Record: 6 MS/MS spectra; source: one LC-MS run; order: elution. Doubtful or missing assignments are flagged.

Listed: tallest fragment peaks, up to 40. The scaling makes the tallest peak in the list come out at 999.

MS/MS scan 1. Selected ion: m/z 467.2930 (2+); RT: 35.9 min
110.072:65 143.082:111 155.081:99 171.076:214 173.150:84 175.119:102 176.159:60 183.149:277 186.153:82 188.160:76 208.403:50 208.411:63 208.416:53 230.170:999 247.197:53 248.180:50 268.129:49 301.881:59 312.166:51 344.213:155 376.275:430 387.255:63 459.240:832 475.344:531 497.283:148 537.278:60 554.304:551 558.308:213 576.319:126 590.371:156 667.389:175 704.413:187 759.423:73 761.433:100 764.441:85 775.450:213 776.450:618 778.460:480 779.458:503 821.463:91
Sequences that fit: none found
Observed mass: 932.571 Da

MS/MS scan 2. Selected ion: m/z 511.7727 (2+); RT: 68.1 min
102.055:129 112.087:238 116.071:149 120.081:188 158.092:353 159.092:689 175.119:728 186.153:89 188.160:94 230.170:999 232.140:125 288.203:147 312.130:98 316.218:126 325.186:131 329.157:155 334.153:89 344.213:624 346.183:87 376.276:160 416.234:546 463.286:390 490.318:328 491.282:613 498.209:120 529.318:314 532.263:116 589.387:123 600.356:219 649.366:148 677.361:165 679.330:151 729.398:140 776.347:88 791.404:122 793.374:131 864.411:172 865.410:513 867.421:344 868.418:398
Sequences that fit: unidentified
Observed mass: 1021.531 Da

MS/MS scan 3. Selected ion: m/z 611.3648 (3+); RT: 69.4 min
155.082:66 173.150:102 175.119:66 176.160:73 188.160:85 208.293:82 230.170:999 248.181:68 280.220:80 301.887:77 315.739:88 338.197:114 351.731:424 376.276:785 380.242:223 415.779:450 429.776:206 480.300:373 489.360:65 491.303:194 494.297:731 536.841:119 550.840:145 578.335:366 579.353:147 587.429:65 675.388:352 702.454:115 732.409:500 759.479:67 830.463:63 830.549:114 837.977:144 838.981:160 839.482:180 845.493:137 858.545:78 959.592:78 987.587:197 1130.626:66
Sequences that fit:
* [TMT6plex]-K[TMT6plex]DGVELGPSDK[TMT6plex], probability 99%
Formula: C72[13C]12H141N16[15N]3O25 | Monoisotopic mass: 1831.0660 Da | Precursor error: +3.6 ppm | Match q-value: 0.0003 | Species: Mus musculus | Observed mass: 1831.073 Da
Peak labels: {"internal GP": 155.082, "whole tag": 230.170, "y4²⁺": 338.197, "b2²⁺": 351.731, "y1": 376.276, "b3²⁺": 380.242, "b4²⁺": 429.776, "y2": 491.303, "b5²⁺": 494.297, "b6²⁺": 550.840, "y3": 578.335, "b7²⁺": 579.353, "b1": 587.429, "y4": 675.388, "b2": 702.454, "y5": 732.409, "b3": 759.479, "a4": 830.549, "y6": 845.493, "b4": 858.545, "a5": 959.592, "b5": 987.587, "y9": 1130.626}

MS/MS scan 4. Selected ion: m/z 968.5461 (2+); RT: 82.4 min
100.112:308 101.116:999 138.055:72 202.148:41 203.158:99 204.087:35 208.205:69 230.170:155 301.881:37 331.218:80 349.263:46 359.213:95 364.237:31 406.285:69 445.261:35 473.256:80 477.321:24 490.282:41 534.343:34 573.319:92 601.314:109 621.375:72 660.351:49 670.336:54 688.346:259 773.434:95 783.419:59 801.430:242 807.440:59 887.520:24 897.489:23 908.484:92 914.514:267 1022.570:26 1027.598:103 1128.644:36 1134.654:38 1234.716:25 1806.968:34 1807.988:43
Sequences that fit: no reliable match
Observed mass: 1935.078 Da

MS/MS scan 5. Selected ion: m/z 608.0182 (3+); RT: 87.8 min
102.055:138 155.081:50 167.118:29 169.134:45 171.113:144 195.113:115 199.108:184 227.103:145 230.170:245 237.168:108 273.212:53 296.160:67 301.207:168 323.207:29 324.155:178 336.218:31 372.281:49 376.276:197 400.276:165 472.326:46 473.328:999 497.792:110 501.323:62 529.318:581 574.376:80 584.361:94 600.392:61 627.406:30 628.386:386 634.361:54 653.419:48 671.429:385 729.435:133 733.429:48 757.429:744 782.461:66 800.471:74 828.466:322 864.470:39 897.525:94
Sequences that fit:
* [TMT6plex]-AVEVEAPPEPTPK[TMT6plex], probability 99%
Formula: C77[13C]8H138N16[15N]2O25 | Monoisotopic mass: 1821.0290 Da | Precursor error: +2.1 ppm | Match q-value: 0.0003 | Species: Mus musculus | Observed mass: 1821.033 Da
Peak labels: {"E immonium": 102.055, "internal PP-CO": 167.118, "internal PT-CO": 171.113, "internal PP": 195.113, "internal PT": 199.108, "internal PE": 227.103, "whole tag": 230.170, "y2²⁺": 237.168, "a1": 273.212, "internal PTP": 296.160, "b1": 301.207, "internal PPE": 324.155, "y4²⁺": 336.218, "a2": 372.281, "y1": 376.276, "b2": 400.276, "y2": 473.328, "y7²⁺": 497.792, "a3": 501.323, "b3": 529.318, "y3": 574.376, "a4": 600.392, "b4": 628.386, "y4-H2O": 653.419, "y4": 671.429, "a5": 729.435, "b5": 757.429, "y5-H2O": 782.461, "y5": 800.471, "b6": 828.466, "y6": 897.525}

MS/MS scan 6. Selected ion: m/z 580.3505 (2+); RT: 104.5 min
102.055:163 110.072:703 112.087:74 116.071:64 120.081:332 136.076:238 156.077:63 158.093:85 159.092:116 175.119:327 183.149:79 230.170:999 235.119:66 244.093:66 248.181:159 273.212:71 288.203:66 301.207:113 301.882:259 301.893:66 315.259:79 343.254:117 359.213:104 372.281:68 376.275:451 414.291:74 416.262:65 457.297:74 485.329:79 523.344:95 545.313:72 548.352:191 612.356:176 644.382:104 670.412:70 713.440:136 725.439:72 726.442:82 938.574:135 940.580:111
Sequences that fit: not identified
Observed mass: 1158.686 Da

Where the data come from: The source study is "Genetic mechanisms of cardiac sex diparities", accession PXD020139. Species of origin: Mus musculus. The study examines sex differences in mouse heart proteomes across the genetically diverse Collaborative Cross founder strains, in four core genotypes mice separating hormonal from chromosomal effects, and in embryonic day 9.5 hearts. Adult hearts were quantified with TMT 10-plex sets mixing sexes and strains or genotypes; embryonic hearts were analysed label-free. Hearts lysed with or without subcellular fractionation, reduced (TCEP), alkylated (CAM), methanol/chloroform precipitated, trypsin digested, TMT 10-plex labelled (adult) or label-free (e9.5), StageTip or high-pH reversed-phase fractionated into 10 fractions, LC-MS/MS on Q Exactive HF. The digestion used trypsin. The spectra come from Q Exactive HF, and fragmentation was by HCD.